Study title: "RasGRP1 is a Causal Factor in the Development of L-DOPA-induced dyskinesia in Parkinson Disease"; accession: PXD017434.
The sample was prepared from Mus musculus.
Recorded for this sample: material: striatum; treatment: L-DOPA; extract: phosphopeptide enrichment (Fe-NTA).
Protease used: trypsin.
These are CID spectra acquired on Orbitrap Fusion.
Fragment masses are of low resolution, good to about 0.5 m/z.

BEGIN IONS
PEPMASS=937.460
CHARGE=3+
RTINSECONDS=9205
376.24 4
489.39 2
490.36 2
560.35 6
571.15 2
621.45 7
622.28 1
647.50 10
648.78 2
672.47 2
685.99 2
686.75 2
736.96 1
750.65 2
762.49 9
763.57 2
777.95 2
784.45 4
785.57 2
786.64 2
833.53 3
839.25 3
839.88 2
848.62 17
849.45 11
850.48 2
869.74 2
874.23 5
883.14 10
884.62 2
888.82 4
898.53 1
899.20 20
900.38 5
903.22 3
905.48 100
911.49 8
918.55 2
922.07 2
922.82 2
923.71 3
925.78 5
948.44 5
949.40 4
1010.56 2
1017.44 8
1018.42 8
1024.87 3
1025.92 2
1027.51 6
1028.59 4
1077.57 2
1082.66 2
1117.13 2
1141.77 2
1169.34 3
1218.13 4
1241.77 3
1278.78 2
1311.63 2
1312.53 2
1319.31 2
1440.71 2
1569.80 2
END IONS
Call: [TMT6plex]-FGNVDADS[Phospho]PVEETIQDHSALK[TMT6plex]
Confidence: very high, 99%
Modified residues: a TMT 6/10/11-plex tag on the N-terminus, phosphorylation on S8 and a TMT 6/10/11-plex tag on K21 | Bonds covered: 12 of 20 | Protein match: DmX-like protein 2 (Dmxl2, Q8BPN8) | Organism: Mus musculus
Ions assigned: 376.24 = y1; 489.39 = y2; 560.35 = y3; 784.45 = y5; 899.20 = y6; 1027.51 = y7; 1241.77 = y9; 621.45 = y9++; 750.65 = y11++; 848.62 = y13++; 1024.87 = y16++; 762.49 = b5; 833.53 = b6; 948.44 = b7; 1311.63 = b10; 1010.56 = y7-NH3; 883.14 = y14-H3PO4++; 1017.44 = b8-H3PO4; 1117.13 = b18-H2O++; 1169.34 = b20-H3PO4++; 763.57 = b5 13C; 900.38 = y6 13C; 1028.59 = y7 13C; 1312.53 = b10 13C